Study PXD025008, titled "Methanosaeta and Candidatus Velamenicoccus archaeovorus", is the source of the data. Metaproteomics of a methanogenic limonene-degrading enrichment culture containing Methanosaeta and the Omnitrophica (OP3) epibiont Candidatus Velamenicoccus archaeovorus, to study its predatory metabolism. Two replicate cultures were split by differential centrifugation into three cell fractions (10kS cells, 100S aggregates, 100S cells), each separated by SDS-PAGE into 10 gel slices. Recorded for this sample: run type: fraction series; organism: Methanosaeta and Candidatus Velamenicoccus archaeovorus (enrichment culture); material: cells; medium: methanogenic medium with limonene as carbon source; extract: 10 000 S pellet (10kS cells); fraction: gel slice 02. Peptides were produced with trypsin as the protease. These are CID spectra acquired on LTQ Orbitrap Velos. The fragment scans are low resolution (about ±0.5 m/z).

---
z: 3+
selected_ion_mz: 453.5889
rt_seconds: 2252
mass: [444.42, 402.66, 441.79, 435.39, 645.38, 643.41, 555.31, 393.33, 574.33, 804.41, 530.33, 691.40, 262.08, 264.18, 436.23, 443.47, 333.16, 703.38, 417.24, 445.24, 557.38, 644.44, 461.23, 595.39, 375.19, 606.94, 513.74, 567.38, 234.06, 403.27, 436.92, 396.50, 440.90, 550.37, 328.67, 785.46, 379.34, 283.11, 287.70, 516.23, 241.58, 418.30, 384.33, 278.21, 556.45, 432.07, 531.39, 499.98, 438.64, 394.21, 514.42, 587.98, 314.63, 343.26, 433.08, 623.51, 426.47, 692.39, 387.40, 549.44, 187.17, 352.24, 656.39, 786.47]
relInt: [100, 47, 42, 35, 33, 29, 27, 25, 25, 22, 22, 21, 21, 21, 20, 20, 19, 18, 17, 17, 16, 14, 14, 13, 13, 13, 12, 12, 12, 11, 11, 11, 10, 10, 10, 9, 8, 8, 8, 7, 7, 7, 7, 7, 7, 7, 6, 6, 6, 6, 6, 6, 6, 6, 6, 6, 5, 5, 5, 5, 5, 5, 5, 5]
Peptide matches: {"VKDIVTELQGEK": "99%"}
Formula: C59H103N15O21
Error: -0.3 ppm
Cleavages seen: 6 of 11
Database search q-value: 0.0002
Peak annotations: 278.21 b5++ | 287.70 y5++ | 328.67 b6++ | 333.16 y3 | 352.24 y6++ | 393.33 b7++ | 402.66 y7++ | 440.90 b8-H2O++ | 461.23 y4 | 513.74 b9++ | 555.31 b5 | 556.45 b5 13C | 557.38 y10-H2O++ or y5-NH3 | 574.33 y5 | 606.94 b11++ | 656.39 b6 | 703.38 y6 | 785.46 b7 | 786.47 b7 13C | 804.41 y7